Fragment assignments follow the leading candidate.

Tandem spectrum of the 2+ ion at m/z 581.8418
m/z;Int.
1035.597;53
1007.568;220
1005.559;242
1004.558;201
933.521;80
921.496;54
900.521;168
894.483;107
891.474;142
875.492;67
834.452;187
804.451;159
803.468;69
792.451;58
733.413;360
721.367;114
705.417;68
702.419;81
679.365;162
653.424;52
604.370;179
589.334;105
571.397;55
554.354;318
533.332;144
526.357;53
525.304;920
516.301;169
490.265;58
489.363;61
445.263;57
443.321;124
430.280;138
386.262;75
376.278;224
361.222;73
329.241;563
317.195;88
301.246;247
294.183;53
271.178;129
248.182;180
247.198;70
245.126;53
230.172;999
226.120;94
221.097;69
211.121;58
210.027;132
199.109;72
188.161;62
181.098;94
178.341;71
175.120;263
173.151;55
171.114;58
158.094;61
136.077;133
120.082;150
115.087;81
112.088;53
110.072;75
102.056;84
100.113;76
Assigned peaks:
y4: 430.280
y8: 834.452
b1 +(tmt)-V: 329.241
b2 +G: 386.262
b3 +F: 533.332
b4 +A: 604.370
b5 +E: 733.413
b6 +A: 804.451
b7 +A: 875.492
b8^2 +R: 516.301
y2-NH3: 271.178
a1: 301.246
a5: 705.417
immonium E: 102.056
immonium R-NH3: 112.088
immonium F: 120.082
intact tag: 230.172
Candidates:
* (tmt)-VGFAEAARL: 99%
Chemical formula: C50[13C]4H88N13[15N]O14; Monoisotopic mass: 1161.6709 Da; Precursor mass error: -1.6 ppm; Matched intensity: 40%; Cleavages seen: 8 of 8; Neutral mass: 1161.669 Da
Probable co-eluting peptide: (tmt)-VPQVSTPTLVEVSR (3+), giving y1 175.120, y3 361.222, y4 490.265, b3 554.354, y5 589.334, b4 653.424, y6 702.419, y7 803.468, y8 900.521

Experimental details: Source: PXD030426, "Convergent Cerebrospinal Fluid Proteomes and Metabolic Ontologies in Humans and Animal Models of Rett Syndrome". Organisms in this study: Homo sapiens and Rattus norvegicus. Proteins were digested with trypsin. For these measurements the instrument was Orbitrap Fusion Lumos and fragmentation was done by HCD.